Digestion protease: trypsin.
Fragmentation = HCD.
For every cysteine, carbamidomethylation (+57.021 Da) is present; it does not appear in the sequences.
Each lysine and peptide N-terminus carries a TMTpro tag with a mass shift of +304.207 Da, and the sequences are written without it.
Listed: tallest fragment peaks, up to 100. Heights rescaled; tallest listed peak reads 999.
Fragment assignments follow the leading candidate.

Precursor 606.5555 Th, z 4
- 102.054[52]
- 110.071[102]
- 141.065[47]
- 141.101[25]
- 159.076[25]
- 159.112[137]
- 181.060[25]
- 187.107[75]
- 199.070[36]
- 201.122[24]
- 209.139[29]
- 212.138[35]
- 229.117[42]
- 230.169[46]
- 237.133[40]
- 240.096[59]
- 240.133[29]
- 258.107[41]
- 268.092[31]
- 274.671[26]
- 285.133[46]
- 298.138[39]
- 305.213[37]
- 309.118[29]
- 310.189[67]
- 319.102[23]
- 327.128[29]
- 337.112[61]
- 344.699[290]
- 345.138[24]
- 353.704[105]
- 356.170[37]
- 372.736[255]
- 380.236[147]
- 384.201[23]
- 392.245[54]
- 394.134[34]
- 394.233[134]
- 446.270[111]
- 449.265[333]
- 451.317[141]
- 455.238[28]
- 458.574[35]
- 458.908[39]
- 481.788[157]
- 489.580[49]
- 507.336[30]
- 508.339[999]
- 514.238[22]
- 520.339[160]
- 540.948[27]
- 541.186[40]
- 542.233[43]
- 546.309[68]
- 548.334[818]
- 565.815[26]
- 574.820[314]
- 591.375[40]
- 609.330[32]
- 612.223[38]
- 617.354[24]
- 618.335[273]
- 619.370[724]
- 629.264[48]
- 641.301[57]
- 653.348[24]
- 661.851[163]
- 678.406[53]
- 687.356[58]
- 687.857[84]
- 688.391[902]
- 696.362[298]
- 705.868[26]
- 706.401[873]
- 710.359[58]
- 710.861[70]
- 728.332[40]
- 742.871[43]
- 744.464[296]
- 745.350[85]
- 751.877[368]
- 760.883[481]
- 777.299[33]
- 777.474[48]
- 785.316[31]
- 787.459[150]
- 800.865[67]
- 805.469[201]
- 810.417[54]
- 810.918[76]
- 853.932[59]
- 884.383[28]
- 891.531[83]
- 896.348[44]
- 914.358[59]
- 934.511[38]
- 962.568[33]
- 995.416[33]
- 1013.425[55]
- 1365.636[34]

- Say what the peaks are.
  451.317 → y1 +K
508.339 → y2 +G
744.464 → y4 +HV
372.736 → y4++
891.531 → y5 +F
446.270 → y5++
962.568 → y6 +A
481.788 → y6++
546.309 → y7++ +E
574.820 → y8++ +G
618.335 → y9++ +S
661.851 → y10++ +S
745.350 → y11++ +S(ph)
392.245 → b1 +S
449.265 → b2 +G
548.334 → b3 +V
619.370 → b4 +A
706.401 → b5 +S
805.469 → b6 +V
934.511 → b7 +E
565.815 → y8-H2O++
609.330 → y9-H2O++
696.362 → y11-H3PO4++
760.883 → y12-H3PO4++
800.865 → y12-H2O++
810.417 → y13-H3PO4++
853.932 → y14-H3PO4++
688.391 → b5-H2O
787.459 → b6-H2O
520.339 → a3
591.375 → a4
678.406 → a5
777.474 → a6
141.065 → int. AS-H2O
159.076 → int. AS
159.112 → int. SV-CO
187.107 → int. SV
201.122 → int. VE-CO
209.139 → int. HV-CO
229.117 → int. VE
237.133 → int. HV
240.096 → int. GEA-H2O
258.107 → int. GEA
285.133 → int. FH
345.138 → int. SGEA
356.170 → int. AFH
384.201 → int. FHV
455.238 → int. AFHV
102.054 → E immonium
110.071 → H immonium
305.213 → tag ion
810.918 → y13-H3PO4++ isotope

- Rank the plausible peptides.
  SGVASVES(ph)SSGEAFHVGK (high, 85%); or SGVASVESS(ph)SGEAFHVGK (very low, 10%)
The doubt is over which residue is modified.

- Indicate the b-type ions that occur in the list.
  b1, b2, b3, b4, b5, b6 and b7.

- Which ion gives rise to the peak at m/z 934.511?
  At m/z 934.511: b7, corresponding to the first 7 residues (SGVASVE), charge 1+.